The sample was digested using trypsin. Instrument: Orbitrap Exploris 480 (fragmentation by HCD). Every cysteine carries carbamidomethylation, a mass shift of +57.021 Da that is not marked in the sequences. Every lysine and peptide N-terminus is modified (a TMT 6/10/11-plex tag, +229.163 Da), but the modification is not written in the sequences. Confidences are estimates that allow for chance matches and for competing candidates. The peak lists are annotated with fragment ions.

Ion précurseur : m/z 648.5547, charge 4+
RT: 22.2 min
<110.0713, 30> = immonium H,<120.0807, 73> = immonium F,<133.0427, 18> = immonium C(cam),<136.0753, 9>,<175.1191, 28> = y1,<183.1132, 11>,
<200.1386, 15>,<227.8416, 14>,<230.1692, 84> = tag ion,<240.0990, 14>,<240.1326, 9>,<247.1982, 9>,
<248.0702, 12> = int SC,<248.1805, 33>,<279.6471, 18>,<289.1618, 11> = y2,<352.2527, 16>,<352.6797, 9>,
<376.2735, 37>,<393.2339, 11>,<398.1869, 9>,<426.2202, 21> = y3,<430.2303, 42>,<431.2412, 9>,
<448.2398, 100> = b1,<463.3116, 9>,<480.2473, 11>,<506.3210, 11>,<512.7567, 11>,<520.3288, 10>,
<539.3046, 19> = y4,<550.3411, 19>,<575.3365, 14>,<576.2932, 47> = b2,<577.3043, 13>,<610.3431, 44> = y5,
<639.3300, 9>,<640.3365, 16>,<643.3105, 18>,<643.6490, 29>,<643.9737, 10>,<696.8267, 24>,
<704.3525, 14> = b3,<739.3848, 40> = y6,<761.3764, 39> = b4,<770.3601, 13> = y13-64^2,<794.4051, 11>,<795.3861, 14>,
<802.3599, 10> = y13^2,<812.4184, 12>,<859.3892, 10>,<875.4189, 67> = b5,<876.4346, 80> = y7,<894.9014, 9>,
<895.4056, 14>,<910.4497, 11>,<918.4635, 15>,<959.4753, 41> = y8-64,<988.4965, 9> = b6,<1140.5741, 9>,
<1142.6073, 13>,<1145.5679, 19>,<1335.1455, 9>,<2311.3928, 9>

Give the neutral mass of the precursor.
The neutral mass is 2590.190 Da, from (m/z − 1.00728) × 4.

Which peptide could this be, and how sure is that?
{"W[Dioxidation]QQGNIFSCSVM[Oxidation]HEALHNR": 0.90}

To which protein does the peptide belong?
Immunoglobulin heavy constant gamma 3 (IGHG3, P01860), residues 347 to 365.

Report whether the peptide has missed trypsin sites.
None present.

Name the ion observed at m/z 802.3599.
For m/z 802.3599, the assignment is y13^2: the last 13 residues (FSCSVMHEALHNR), charge 2+.

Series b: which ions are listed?
b1, b2, b3, b4, b5 and b6.